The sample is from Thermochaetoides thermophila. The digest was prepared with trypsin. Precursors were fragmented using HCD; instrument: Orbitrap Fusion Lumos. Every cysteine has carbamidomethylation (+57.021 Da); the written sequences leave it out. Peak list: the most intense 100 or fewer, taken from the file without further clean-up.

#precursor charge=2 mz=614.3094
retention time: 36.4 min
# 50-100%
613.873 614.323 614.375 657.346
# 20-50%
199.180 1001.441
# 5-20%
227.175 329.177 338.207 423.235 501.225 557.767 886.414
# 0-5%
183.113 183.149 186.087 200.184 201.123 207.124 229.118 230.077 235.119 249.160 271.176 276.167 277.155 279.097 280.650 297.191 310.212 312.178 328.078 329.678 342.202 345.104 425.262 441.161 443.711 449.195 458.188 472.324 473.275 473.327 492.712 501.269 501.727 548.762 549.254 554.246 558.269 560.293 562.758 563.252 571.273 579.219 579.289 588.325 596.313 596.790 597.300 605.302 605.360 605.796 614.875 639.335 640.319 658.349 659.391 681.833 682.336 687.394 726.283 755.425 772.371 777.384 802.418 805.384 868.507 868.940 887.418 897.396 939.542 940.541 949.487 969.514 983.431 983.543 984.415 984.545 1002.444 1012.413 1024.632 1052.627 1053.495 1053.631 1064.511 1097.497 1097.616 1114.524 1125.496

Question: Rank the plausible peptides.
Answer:
  LIDNDPHFTR (confidence 0.99)

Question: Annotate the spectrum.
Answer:
199.180	a2
200.184	a2+i
201.123	ID-28 internal
207.124	PH-28 internal
227.175	b2
229.118	ID internal
230.077	DN internal
235.119	PH internal
276.167	y2
329.177	y5^2
329.678	y5^2+i
342.202	b3
345.104	DND internal
423.235	y3
443.711	y7^2
458.188	IDND internal
492.712	y8-17^2
501.225	y8^2
501.727	y8^2+i
548.762	y9-18^2
549.254	y9-17^2
554.246	b5-17
557.767	y9^2
558.269	y9^2+i
560.293	y4
571.273	b5
605.302	p-18^2
605.796	p-17^2
639.335	y5-18
640.319	y5-17
657.346	y5
658.349	y5+i
772.371	y6
777.384	a7
805.384	b7
886.414	y7
887.418	y7+i
983.431	y8-18
984.415	y8-17
1001.441	y8
1002.444	y8+i
1053.495	b9
1097.497	y9-17
1114.524	y9

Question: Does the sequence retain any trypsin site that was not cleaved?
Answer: Zero missed sites.